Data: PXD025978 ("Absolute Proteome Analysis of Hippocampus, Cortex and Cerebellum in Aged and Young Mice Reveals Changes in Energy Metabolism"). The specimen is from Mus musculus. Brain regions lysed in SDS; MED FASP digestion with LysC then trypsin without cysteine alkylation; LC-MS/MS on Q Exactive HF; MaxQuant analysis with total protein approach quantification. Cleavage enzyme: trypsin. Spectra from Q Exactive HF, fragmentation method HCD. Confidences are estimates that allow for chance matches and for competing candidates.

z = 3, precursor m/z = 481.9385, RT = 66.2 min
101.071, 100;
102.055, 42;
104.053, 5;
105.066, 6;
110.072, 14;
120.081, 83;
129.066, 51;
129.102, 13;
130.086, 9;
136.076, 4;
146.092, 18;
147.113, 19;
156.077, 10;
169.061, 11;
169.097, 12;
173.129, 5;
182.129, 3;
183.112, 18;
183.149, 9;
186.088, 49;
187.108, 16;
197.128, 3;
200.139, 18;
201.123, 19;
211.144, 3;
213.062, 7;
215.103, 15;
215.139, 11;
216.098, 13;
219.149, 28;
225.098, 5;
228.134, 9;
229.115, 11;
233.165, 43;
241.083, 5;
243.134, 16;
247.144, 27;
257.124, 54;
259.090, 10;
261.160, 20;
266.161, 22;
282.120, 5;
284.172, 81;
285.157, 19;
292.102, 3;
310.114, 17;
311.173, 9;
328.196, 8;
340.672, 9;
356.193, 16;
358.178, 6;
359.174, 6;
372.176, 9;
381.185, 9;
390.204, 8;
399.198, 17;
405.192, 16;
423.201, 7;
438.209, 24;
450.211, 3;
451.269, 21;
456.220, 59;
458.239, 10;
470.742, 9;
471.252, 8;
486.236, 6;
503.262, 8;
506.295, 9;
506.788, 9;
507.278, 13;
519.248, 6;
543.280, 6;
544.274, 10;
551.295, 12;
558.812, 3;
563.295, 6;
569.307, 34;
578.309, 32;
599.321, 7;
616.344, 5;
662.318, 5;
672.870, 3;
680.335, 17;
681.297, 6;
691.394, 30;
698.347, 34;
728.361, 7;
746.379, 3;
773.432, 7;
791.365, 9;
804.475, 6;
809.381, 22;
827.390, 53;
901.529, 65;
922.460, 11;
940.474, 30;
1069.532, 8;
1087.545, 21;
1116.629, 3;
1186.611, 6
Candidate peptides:
- VDLSQPLIATCRK | firm
Modified residues: none
Theoretical neutral mass: 1442.7915 Da
Precursor mass error: +1.5 ppm
Explained intensity: 22%
Bonds covered: 9 of 12
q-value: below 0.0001
Source protein: Thiosulfate sulfurtransferase (Tst, P52196)
Residues: 238-250
Organism: Mus musculus
Observed mass: 1442.794 Da
Assignments:
101.071  Q immonium
129.102  y1-H2O
130.086  y1-NH3
147.113  y1
187.108  a2
215.103  b2
451.269  y8^2
506.295  y9-H2O^2
506.788  y9-NH3^2
507.278  y4
543.280  b5
558.812  y10^2
578.309  y5
672.870  y12^2
691.394  y6
804.475  y7
901.529  y8
1116.629  y10